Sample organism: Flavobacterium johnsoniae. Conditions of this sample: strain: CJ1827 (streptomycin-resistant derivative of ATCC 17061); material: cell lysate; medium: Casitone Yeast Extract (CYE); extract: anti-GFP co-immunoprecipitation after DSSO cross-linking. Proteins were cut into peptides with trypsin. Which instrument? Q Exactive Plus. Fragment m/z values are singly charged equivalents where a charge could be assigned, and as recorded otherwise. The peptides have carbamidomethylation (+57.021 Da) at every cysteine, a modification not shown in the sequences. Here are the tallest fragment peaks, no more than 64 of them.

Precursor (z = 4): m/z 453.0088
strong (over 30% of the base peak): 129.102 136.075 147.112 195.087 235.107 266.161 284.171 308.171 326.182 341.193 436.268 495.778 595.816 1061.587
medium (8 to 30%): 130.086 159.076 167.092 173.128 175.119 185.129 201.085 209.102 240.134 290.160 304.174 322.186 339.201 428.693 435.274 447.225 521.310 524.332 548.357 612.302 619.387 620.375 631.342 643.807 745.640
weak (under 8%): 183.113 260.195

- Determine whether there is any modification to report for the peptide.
  No reportable modification.

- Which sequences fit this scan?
  HALLLAEAGYTQPIRR
Conf.: almost certain
Competing matches: nothing close

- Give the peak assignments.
  136.08: imm. Y; 175.12: y1; 209.10: b2; 304.17: b3-H2O; 322.19: b3; 339.20: internal QPI; 435.27: b4; 495.78: y8^2; 524.33: y4-NH3; 548.36: b5; 595.82: y10^2; 619.39: b6; 631.34: y11^2; 1061.59: y9

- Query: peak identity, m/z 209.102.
  The ion b2 gives the peak at m/z 209.102; it corresponds to the first 2 residues (HA), charge 1+.

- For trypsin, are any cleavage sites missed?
  Total missed: 1 (after R15).